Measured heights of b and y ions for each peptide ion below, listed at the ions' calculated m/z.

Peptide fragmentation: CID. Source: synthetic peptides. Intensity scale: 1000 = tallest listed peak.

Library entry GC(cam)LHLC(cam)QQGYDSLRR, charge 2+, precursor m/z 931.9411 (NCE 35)
#1 331.143 = 16 b3
#2 331.220 = 16 y2
#3 435.191 = 6 b7^2+
#4 444.304 = 23 y3
#5 468.202 = 156 b4
#6 497.757 = 14 y8^2+
#7 499.221 = 2 b8^2+
#8 531.336 = 758 y4
#9 581.286 = 321 b5
#10 609.263 = 8 b10^2+
#11 641.802 = 21 y10^2+
#12 646.363 = 27 y5
#13 666.777 = 4 b11^2+
#14 698.344 = 25 y11^2+
#15 710.293 = 35 b12^2+
#16 741.317 = 154 b6
#17 766.835 = 176 b13^2+
#18 766.873 = 176 y12^2+
#19 809.426 = 17 y6
#20 823.415 = 137 y13^2+
#21 844.885 = 94 b14^2+
#22 866.448 = 69 y7
#23 869.376 = 177 b7
#24 903.430 = 143 y14^2+
#25 994.506 = 14 y8
#26 997.434 = 167 b8
#27 1054.456 = 64 b9
#28 1122.565 = 34 y9
#29 1217.519 = 131 b10
#30 1282.596 = 38 y10
#31 1332.546 = 1000 b11
#32 1395.680 = 28 y11
#33 1419.578 = 19 b12
#34 1532.662 = 30 b13
#35 1532.739 = 30 y12
#36 1645.823 = 1 y13
#37 1688.763 = 190 b14

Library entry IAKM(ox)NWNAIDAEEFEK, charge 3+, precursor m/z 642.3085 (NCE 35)
#1 185.128 = 18 b2
#2 212.116 = 1 y3^2+
#3 230.633 = 3 b4^2+
#4 276.155 = 10 y2
#5 313.223 = 6 b3
#6 341.158 = 14 y5^2+
#7 380.694 = 20 b6^2+
#8 423.224 = 70 y3
#9 434.190 = 33 y7^2+
#10 437.716 = 139 b7^2+
#11 460.259 = 21 b4
#12 473.234 = 190 b8^2+
#13 490.732 = 71 y8^2+
#14 526.251 = 21 y9^2+
#15 529.776 = 277 b9^2+
#16 552.266 = 80 y4
#17 574.302 = 34 b5
#18 587.290 = 191 b10^2+
#19 622.808 = 98 b11^2+
#20 676.312 = 26 y11^2+
#21 681.309 = 99 y5
#22 687.330 = 21 b12^2+
#23 733.333 = 16 y12^2+
#24 752.346 = 240 y6
#25 760.381 = 111 b6
#26 806.851 = 13 y13^2+
#27 867.373 = 1000 y7
#28 870.898 = 436 y14^2+
#29 874.424 = 48 b7
#30 889.906 = 60 b15^2+
#31 906.417 = 140 y15^2+
#32 945.461 = 81 b8
#33 980.457 = 296 y8
#34 1051.494 = 172 y9
#35 1058.545 = 33 b9
#36 1165.537 = 36 y10
#37 1173.572 = 2 b10
#38 1244.609 = 2 b11

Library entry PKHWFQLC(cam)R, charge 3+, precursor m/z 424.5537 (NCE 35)
#1 168.078 = 7 y2^2+
#2 175.119 = 78 y1
#3 182.111 = 10 b3^2+
#4 224.620 = 24 y3^2+
#5 226.155 = 220 b2
#6 275.150 = 109 b4^2+
#7 288.650 = 29 y4^2+
#8 335.150 = 523 y2
#9 348.684 = 479 b5^2+
#10 362.184 = 122 y5^2+
#11 363.214 = 121 b3
#12 448.234 = 1000 y3
#13 455.224 = 100 y6^2+
#14 469.256 = 131 b7^2+
#15 523.753 = 471 y7^2+
#16 549.271 = 136 b8^2+
#17 549.293 = 136 b4
#18 576.292 = 841 y4
#19 587.801 = 299 y8^2+
#20 696.362 = 40 b5
#21 723.361 = 224 y5
#22 824.420 = 14 b6
#23 909.440 = 88 y6
#24 937.504 = 3 b7
#25 1046.499 = 7 y7

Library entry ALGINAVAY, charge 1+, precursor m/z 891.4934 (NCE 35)
#1 253.118 = 1 y2
#2 352.187 = 6 y3
#3 355.234 = 34 b4
#4 423.224 = 4 y4
#5 469.277 = 102 b5
#6 537.267 = 86 y5
#7 540.314 = 215 b6
#8 639.382 = 1000 b7
#9 650.351 = 16 y6
#10 707.372 = 38 y7
#11 710.420 = 758 b8
#12 820.456 = 3 y8

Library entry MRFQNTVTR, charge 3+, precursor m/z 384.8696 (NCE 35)
#1 175.119 = 68 y1
#2 188.121 = 22 y3^2+
#3 218.112 = 2 b3^2+
#4 238.645 = 62 y4^2+
#5 276.167 = 653 y2
#6 282.142 = 168 b4^2+
#7 288.149 = 111 b2
#8 295.666 = 47 y5^2+
#9 339.163 = 241 b5^2+
#10 375.235 = 1000 y3
#11 389.687 = 43 b6^2+
#12 433.230 = 110 y7^2+
#13 435.217 = 59 b3
#14 439.221 = 207 b7^2+
#15 476.283 = 208 y4
#16 489.745 = 60 b8^2+
#17 511.281 = 146 y8^2+
#18 563.276 = 120 b4
#19 590.326 = 97 y5
#20 677.319 = 72 b5
#21 718.384 = 11 y6
#22 778.366 = 35 b6
#23 877.435 = 1 b7

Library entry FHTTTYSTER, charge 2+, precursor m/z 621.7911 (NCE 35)
#1 175.119 = 6 y1
#2 285.135 = 680 b2
#3 304.162 = 5 y2
#4 378.680 = 1 y6^2+
#5 386.182 = 167 b3
#6 405.209 = 22 y3
#7 470.214 = 10 b8^2+
#8 487.230 = 13 b4
#9 492.241 = 96 y4
#10 548.257 = 145 y9^2+
#11 588.278 = 50 b5
#12 655.305 = 105 y5
#13 751.341 = 33 b6
#14 756.352 = 93 y6
#15 838.373 = 19 b7
#16 857.400 = 333 y7
#17 939.421 = 12 b8
#18 958.448 = 1000 y8
#19 1068.463 = 33 b9
#20 1095.506 = 15 y9

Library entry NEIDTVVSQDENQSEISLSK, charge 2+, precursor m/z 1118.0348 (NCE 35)
#1 347.229 = 26 y3
#2 357.177 = 43 b3
#3 434.261 = 278 y4
#4 472.204 = 44 b4
#5 547.345 = 125 y5
#6 573.251 = 40 b5
#7 625.299 = 8 y11^2+
#8 672.320 = 133 b6
#9 676.388 = 58 y6
#10 689.328 = 1 y12^2+
#11 732.844 = 2 y13^2+
#12 763.420 = 181 y7
#13 771.388 = 242 b7
#14 782.378 = 5 y14^2+
#15 831.913 = 9 y15^2+
#16 858.420 = 48 b8
#17 882.437 = 11 y16^2+
#18 891.478 = 73 y8
#19 986.479 = 59 b9
#20 996.492 = 26 y18^2+
#21 1005.521 = 175 y9
#22 1061.013 = 8 y19^2+
#23 1101.506 = 104 b10
#24 1134.564 = 117 y10
#25 1230.548 = 54 b11
#26 1249.591 = 363 y11
#27 1344.591 = 32 b12
#28 1377.649 = 199 y12
#29 1464.681 = 1000 y13
#30 1472.650 = 81 b13
#31 1559.682 = 33 b14
#32 1563.750 = 552 y14
#33 1662.818 = 62 y15
#34 1688.725 = 69 b15
#35 1763.866 = 40 y16
#36 1801.809 = 160 b16
#37 1878.893 = 48 y17
#38 1888.841 = 32 b17

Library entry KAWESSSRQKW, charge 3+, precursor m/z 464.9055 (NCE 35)
#1 200.139 = 14 b2
#2 205.097 = 73 y1
#3 231.129 = 2 y3^2+
#4 258.134 = 35 b4^2+
#5 301.650 = 2 b5^2+
#6 309.180 = 1 y4^2+
#7 333.192 = 10 y2
#8 345.166 = 1 b6^2+
#9 352.696 = 23 y5^2+
#10 386.219 = 11 b3
#11 388.682 = 1 b7^2+
#12 396.212 = 6 y6^2+
#13 439.728 = 172 y7^2+
#14 461.251 = 1 y3
#15 466.733 = 1 b8^2+
#16 504.249 = 62 y8^2+
#17 515.261 = 23 b4
#18 530.762 = 47 b9^2+
#19 594.810 = 385 b10^2+
#20 597.289 = 340 y9^2+
#21 602.293 = 8 b5
#22 617.352 = 8 y4
#23 632.807 = 1000 y10^2+
#24 689.325 = 2 b6
#25 704.384 = 10 y5
#26 776.357 = 1 b7
#27 791.416 = 8 y6
#28 878.448 = 28 y7
#29 932.458 = 12 b8
#30 1007.490 = 15 y8
#31 1060.517 = 14 b9

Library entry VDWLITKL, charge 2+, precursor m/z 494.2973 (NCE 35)
#1 215.103 = 203 b2
#2 260.197 = 110 y2
#3 361.245 = 258 y3
#4 387.250 = 177 y6^2+
#5 401.182 = 242 b3
#6 428.750 = 1000 b7^2+
#7 444.763 = 9 y7^2+
#8 474.329 = 480 y4
#9 514.266 = 345 b4
#10 587.413 = 221 y5
#11 627.350 = 680 b5
#12 728.398 = 304 b6
#13 773.492 = 474 y6
#14 856.493 = 478 b7
#15 888.519 = 68 y7

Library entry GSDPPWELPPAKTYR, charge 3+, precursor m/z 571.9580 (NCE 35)
#1 169.595 = 1 y2^2+
#2 175.119 = 66 y1
#3 260.088 = 38 b3
#4 284.166 = 188 y4^2+
#5 338.182 = 15 y2
#6 357.140 = 36 b4
#7 368.211 = 5 y6^2+
#8 416.737 = 190 y7^2+
#9 439.230 = 8 y3
#10 454.193 = 10 b5
#11 473.279 = 100 y8^2+
#12 537.801 = 45 y9^2+
#13 567.325 = 12 y4
#14 630.840 = 26 y10^2+
#15 638.322 = 6 b12^2+
#16 638.362 = 6 y5
#17 640.273 = 7 b6
#18 679.367 = 168 y11^2+
#19 727.893 = 1000 y12^2+
#20 735.415 = 26 y6
#21 769.315 = 31 b7
#22 770.378 = 12 b14^2+
#23 785.407 = 472 y13^2+
#24 828.923 = 4 y14^2+
#25 832.468 = 4 y7
#26 882.399 = 52 b8
#27 945.552 = 1 y8
#28 979.452 = 2 b9
#29 1074.594 = 1 y9
#30 1147.542 = 1 b11

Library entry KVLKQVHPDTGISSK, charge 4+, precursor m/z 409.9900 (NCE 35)
#1 147.113 = 102 y1
#2 157.121 = 14 b4^3+
#3 161.092 = 51 y3^2+
#4 171.131 = 37 b3^2+
#5 217.634 = 56 y4^2+
#6 228.171 = 29 b2
#7 234.145 = 59 y2
#8 235.178 = 25 b4^2+
#9 246.145 = 21 y5^2+
#10 278.517 = 16 b7^3+
#11 296.669 = 39 y6^2+
#12 299.208 = 12 b5^2+
#13 314.494 = 73 y9^3+
#14 321.177 = 855 y3
#15 341.255 = 45 b3
#16 349.210 = 382 b9^3+
#17 354.182 = 20 y7^2+
#18 382.893 = 77 b10^3+
#19 390.203 = 405 y11^3+
#20 401.900 = 375 b11^3+
#21 402.709 = 506 y8^2+
#22 417.271 = 743 b7^2+
#23 434.261 = 170 y4
#24 439.594 = 30 b12^3+
#25 465.798 = 49 b8^2+
#26 468.605 = 75 b13^3+
#27 469.350 = 183 b4
#28 470.596 = 137 y13^3+
#29 471.238 = 60 y9^2+
#30 491.282 = 257 y5
#31 497.616 = 113 b14^3+
#32 503.619 = 524 y14^3+
#33 520.772 = 348 y10^2+
#34 523.311 = 146 b9^2+
#35 573.835 = 69 b10^2+
#36 584.801 = 268 y11^2+
#37 592.330 = 259 y6
#38 597.408 = 9 b5
#39 602.346 = 1000 b11^2+
#40 658.888 = 155 b12^2+
#41 696.477 = 17 b6
#42 702.404 = 24 b13^2+
#43 705.391 = 262 y13^2+
#44 707.357 = 73 y7
#45 804.410 = 25 y8
#46 833.536 = 6 b7
#47 1040.537 = 1 y10